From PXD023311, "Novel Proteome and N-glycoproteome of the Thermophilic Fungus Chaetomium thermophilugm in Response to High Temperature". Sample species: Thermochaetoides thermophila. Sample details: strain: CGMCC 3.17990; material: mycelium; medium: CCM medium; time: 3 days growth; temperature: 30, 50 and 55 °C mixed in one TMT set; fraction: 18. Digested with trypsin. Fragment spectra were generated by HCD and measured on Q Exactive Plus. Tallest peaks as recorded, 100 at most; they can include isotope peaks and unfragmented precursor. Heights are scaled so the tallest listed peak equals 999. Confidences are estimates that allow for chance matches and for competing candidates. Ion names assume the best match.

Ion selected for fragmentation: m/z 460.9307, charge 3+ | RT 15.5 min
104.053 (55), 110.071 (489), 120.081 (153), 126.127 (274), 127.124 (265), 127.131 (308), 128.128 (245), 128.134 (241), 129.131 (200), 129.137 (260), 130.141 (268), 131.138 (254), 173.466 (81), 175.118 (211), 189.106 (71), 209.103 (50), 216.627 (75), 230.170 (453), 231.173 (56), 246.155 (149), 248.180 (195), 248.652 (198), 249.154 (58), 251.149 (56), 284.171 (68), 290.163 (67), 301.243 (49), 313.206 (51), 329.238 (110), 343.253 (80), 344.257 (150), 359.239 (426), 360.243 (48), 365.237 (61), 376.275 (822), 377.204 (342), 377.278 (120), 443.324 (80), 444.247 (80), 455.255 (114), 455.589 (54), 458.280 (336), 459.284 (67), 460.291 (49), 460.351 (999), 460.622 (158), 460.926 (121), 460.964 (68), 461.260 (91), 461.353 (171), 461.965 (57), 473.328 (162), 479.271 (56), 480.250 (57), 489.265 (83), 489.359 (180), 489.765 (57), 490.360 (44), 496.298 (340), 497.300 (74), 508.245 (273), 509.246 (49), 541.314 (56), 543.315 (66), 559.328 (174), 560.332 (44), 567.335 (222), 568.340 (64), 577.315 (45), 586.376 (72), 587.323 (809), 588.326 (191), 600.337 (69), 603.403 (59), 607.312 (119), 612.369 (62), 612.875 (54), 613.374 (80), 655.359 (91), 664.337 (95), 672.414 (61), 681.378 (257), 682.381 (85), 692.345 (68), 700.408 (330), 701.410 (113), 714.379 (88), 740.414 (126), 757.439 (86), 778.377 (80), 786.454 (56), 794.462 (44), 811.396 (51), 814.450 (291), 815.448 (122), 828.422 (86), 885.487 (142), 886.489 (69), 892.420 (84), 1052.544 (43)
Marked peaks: 110.071 imm. H | 126.127 reporter ion | 127.124 reporter ion | 127.131 reporter ion | 128.128 reporter ion | 128.134 reporter ion | 129.131 reporter ion | 129.137 reporter ion | 130.141 reporter ion | 131.138 reporter ion | 175.118 y1+ | 209.103 internal-AH | 230.170 tag ion | 231.173 tag ion 13C | 246.155 y2+ | 248.652 y4++ | 249.154 y4++ 13C | 251.149 internal-HL | 284.171 y5++ | 301.243 a1+ | 329.238 b1+ | 359.239 y3+ | 360.243 y3+ 13C | 455.255 precursor-NH3+++ | 455.589 precursor-NH3+++ 13C | 458.280 b2+ | 459.284 b2+ 13C | 479.271 y4-NH3+ | 496.298 y4+ | 497.300 y4+ 13C | 559.328 a3+ | 560.332 a3+ 13C | 567.335 y5+ | 568.340 y5+ 13C | 587.323 b3+ | 588.326 b3+ 13C | 672.414 a4+ | 681.378 y6+ | 682.381 y6+ 13C | 700.408 b4+ | 701.410 b4+ 13C | 786.454 a5+ | 794.462 y7+ | 814.450 b5+ | 815.448 b5+ 13C | 885.487 b6+ | 886.489 b6+ 13C | 1052.544 y9+
Call: [+229.1629]-VEELNAHLAR
Match probability: 0.99
Alternatives: -
Modifications: a TMT 6/10/11-plex tag on the N-terminus | Formula: C57[13C]4H102N17[15N]O18 | Explained intensity: 57% | Taxon: Chaetomium thermophilum | Precursor neutral mass: 1379.770 Da